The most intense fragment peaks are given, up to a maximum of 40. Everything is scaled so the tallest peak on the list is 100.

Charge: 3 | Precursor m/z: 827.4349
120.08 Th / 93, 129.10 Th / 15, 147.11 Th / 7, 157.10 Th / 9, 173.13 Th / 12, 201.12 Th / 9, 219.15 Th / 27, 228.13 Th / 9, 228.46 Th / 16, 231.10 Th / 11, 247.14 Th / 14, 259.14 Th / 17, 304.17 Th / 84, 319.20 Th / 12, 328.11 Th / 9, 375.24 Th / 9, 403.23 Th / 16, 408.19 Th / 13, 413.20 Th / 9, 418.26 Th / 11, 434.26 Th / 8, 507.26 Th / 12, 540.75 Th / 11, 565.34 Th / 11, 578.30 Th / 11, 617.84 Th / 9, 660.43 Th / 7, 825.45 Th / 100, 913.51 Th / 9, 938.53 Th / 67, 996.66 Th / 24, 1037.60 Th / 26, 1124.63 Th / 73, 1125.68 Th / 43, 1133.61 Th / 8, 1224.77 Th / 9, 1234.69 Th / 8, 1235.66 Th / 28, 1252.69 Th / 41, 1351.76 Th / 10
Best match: VDPDDLPRQEELADNLLISLSK
ID confidence: weak, 60%
Labelled peaks: y1-H2O 129.10, y16 2+ 913.51, y4 434.26, y20 2+ 1133.61, y1 147.11, y6 660.43

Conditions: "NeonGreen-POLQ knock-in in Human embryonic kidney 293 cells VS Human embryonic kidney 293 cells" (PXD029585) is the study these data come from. This one is from Homo sapiens. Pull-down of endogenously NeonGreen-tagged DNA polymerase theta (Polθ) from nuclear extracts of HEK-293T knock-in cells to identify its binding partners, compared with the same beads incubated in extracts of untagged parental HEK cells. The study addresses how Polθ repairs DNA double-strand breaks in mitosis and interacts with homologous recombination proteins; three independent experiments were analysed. The sample: strain: HEK-293T; material: nuclear extract; extract: mNeonGreen-Trap immunoprecipitation. Digest: trypsin. Instrument: Orbitrap Exploris 480; fragmentation: HCD.